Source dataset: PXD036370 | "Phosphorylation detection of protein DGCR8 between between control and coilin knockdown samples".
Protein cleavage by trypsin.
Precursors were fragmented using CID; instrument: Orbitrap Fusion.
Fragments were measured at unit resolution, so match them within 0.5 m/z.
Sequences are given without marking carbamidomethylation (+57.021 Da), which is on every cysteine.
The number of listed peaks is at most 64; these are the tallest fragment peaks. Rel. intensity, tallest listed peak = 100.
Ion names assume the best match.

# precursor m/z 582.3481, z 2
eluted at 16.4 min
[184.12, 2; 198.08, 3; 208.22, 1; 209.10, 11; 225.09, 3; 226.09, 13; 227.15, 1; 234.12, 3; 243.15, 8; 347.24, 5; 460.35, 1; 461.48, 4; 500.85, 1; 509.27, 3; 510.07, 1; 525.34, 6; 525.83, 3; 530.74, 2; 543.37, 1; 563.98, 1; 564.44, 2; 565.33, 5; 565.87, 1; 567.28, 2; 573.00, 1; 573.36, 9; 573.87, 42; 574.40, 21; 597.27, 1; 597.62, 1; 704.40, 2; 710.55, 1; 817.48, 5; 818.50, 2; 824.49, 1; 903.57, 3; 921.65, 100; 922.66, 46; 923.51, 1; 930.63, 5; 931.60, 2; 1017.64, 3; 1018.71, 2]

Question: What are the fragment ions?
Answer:
  234.12 y2
  347.24 y3
  460.35 y4
  921.65 y8
  461.48 y8++
  525.34 y9++
  243.15 b2
  704.40 b6
  817.48 b7
  930.63 b8
  1017.64 b9
  509.27 b9++
  903.57 y8-H2O
  225.09 b2-H2O
  226.09 b2-NH3
  573.36 parent-H2O++
  818.50 b7 13C
  922.66 y8 13C
  931.60 b8 13C
  1018.71 b9 13C

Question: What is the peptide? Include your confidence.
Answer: NKPNLHILSK 99%

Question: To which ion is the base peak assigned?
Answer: mz=921.65; ion=y8; description=the last 8 residues (PNLHILSK), charge 1+

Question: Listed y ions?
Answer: y2, y3, y4, y8 and y9.

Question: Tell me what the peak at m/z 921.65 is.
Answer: m/z 921.65 is y8: the last 8 residues (PNLHILSK), charge 1+.